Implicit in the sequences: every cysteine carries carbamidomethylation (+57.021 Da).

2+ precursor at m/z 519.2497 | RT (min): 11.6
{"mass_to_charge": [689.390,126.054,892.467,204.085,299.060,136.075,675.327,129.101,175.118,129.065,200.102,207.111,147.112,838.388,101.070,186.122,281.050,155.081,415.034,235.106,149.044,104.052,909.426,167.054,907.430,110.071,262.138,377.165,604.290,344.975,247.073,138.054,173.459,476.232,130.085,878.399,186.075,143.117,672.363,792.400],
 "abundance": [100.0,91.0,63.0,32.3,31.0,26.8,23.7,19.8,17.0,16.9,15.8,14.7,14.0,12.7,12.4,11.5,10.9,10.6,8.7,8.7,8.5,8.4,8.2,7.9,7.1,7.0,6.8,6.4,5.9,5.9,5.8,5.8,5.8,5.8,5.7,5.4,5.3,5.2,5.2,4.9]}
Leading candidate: GAAYAQVDDK
Confidence: 99%
Mods: none
Chemical formula: C44H68N12O17
Monoisotopic mass: 1036.4825 Da
Mass error: +2.2 ppm
Share of listed intensity explained: 27%
Marked peaks:
| m/z | ion |
|---|---|
| 136.075 | Imm-Y |
| 675.327 | y6 |
| 129.101 | y1-H2O |
| 129.065 | b2 |
| 200.102 | b3 |
| 147.112 | y1 |
| 838.388 | y7 |
| 101.070 | a2 |
| 909.426 | y8 |
| 262.138 | y2 |
| 377.165 | y3 |
| 604.290 | y5 |
| 476.232 | y4 |
| 130.085 | y1-NH3 |

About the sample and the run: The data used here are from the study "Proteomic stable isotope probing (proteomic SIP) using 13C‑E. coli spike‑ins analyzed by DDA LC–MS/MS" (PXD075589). Sample conditions: organism: mouse gut microbiome with Escherichia coli spike-in; material: feces peptides spiked with E. coli peptides; treatment: 13C-labeled E. coli peptide spike-in; dose: 50 atom% 13C. Proteolysis: trypsin. The measurements used Orbitrap Fusion as the mass spectrometer and HCD for fragmentation.